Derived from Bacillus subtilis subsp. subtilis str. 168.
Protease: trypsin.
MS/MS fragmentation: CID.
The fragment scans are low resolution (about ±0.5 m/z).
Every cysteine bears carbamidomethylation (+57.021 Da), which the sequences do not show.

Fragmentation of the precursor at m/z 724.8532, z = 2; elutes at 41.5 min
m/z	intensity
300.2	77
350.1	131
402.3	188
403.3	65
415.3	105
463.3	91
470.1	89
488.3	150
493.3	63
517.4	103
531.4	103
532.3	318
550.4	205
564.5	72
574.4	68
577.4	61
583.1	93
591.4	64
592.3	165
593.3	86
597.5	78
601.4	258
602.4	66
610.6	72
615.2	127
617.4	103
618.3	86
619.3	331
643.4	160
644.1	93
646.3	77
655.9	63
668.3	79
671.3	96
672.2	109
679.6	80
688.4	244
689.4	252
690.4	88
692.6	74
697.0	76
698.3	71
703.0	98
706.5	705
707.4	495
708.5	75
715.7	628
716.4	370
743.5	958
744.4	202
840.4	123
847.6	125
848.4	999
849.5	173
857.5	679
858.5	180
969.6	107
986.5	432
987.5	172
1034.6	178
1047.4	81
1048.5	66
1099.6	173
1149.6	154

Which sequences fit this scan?
YGELENPEDVKR
Posterior probability: 0.99
Other possibilities: nothing close

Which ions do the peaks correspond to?
b_3+ = 350.1, y_3+ = 402.3, y_3+ iso1 = 403.3, b_4+ = 463.3, y_4+ = 517.4, y_9++ = 550.4, b_5-H2O+ = 574.4, b_5+ = 592.3, b_5+ iso1 = 593.3, y_11++ = 643.4, y_5+ = 646.3, b_6-H2O+ = 688.4, b_6-NH3+ = 689.4, b_6-NH3+ iso1 = 690.4, b_6+ = 706.5, prec-H2O++ = 715.7, y_6+ = 743.5, y_6+ iso1 = 744.4, y_7-NH3+ = 840.4, y_7+ = 857.5, y_7+ iso1 = 858.5, y_8+ = 986.5, y_8+ iso1 = 987.5, b_9+ = 1047.4, b_9+ iso1 = 1048.5, y_9+ = 1099.6

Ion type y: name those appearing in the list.
y3, y4, y5, y6, y7, y8, y9 and y11.

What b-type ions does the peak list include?
b3, b4, b5, b6 and b9.

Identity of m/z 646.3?
The peak at m/z 646.3 is y_5+: the last 5 residues (EDVKR), charge 1+.